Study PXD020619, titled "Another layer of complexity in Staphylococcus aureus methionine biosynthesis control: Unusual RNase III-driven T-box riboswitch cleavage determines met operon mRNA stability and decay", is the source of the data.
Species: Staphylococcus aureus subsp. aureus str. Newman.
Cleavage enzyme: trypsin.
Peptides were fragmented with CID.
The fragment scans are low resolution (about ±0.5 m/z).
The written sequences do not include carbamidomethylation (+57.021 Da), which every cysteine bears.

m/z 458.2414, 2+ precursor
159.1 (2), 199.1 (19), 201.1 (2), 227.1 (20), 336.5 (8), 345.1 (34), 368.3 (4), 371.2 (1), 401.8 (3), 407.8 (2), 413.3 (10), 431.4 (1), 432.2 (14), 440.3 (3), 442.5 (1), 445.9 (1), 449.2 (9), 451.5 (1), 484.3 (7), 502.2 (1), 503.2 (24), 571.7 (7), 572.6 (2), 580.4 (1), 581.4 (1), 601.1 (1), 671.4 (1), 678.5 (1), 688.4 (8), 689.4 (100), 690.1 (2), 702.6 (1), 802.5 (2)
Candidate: LLWASCR[+10.0083] (prob. 99%)
Mods: a heavy SILAC label on R7
Molecular formula: C34[13C]6H64N8[15N]4O10S
Calculated mass: 914.4672 Da
Share of listed intensity explained: 82%
Cleavages seen: 5 of 6
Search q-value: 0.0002
Source protein: Transaldolase (NWMN_1672, A0A0H3K955)
Residues: 174-180
Measured neutral mass: 914.468 Da
Order not shown by the fragments: C6-R7
Peak labels: 159.1 (imm W) | 199.1 (a(2)) | 227.1 (b(2)) | 345.1 (y(2)) | 401.8 (y(6)²⁺) | 413.3 (b(3)) | 432.2 (y(3)) | 449.2 (precursor-H2O²⁺) | 484.3 (b(4)) | 503.2 (y(4)) | 689.4 (y(5))